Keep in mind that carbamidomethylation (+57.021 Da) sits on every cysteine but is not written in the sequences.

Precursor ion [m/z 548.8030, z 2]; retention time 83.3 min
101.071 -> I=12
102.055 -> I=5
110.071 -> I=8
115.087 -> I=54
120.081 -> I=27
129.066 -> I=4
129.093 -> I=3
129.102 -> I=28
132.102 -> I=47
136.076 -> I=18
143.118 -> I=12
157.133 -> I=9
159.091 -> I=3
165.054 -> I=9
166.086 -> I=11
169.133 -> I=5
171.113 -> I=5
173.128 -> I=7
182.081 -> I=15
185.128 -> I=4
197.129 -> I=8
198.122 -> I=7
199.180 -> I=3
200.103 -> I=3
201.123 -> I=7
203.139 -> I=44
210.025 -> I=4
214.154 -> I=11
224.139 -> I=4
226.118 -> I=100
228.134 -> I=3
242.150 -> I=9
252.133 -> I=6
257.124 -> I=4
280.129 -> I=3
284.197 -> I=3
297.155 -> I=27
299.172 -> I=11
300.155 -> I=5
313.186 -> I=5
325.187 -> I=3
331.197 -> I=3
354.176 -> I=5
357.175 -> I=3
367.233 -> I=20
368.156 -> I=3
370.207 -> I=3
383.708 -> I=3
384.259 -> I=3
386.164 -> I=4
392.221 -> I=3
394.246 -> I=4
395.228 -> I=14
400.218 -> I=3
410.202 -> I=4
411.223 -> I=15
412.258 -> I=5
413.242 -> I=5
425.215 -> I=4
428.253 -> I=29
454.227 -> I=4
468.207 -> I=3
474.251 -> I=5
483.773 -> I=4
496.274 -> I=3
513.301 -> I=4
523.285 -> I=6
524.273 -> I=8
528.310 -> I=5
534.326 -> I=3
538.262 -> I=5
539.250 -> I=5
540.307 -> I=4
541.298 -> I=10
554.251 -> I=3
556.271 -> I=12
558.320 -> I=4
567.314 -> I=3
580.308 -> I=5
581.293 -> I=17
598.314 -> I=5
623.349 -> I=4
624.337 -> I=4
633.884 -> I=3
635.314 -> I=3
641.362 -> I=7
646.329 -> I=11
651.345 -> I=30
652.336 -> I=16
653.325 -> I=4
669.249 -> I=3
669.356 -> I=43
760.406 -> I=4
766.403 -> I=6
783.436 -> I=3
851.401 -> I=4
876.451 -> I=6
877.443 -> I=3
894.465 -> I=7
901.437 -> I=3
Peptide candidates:
  QLGIEGAPQAL	near certain
PTMs: none; Elemental formula: C48H81N13O16; Mass error: -0.9 ppm; Bond coverage: 9 of 10; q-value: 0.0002; From protein: Protein-tyrosine kinase 2-beta (PTK2B, Q14289); Species: Homo sapiens; Measured neutral mass: 1095.591 Da; Stretches of unproven order: Q1-L2
Fragment matches:
ion	m/z
a_1	101.071
immonium E	102.055
y_1	132.102
y_2-H2O	185.128
y_2	203.139
a_2	214.154
b_2-H2O	224.139
int GAP	226.118
b_2	242.150
int LGI	284.197
int APQ	297.155
b_3	299.172
int GIE	300.155
y_3-H2O	313.186
y_3	331.197
int GAPQ	354.176
int GIEG	357.175
a_4	384.259
b_4-H2O	394.246
b_4-NH3	395.228
y_4-NH3	411.223
b_4	412.258
int LGIE	413.242
y_4	428.253
a_5	513.301
b_5-H2O	523.285
b_5-NH3	524.273
b_5	541.298
b_6-H2O	580.308
b_6-NH3	581.293
b_6	598.314
a_7	641.362
b_7-H2O	651.345
b_7-NH3	652.336
b_7	669.356
b_8	766.403
b_9-H2O	876.451
b_9-NH3	877.443
b_9	894.465

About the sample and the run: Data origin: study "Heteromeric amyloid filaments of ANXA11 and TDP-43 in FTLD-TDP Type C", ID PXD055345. The sample was sourced from Homo sapiens. Recorded for this sample: material: prefrontal cortex, sarkosyl-insoluble filament extract; clinical group: FTLD-TDP type C; extract: sarkosyl-insoluble, chymotrypsin digest; fraction: 2. The sample was digested using chymotrypsin. MS/MS on Q Exactive Plus, fragmentation by HCD.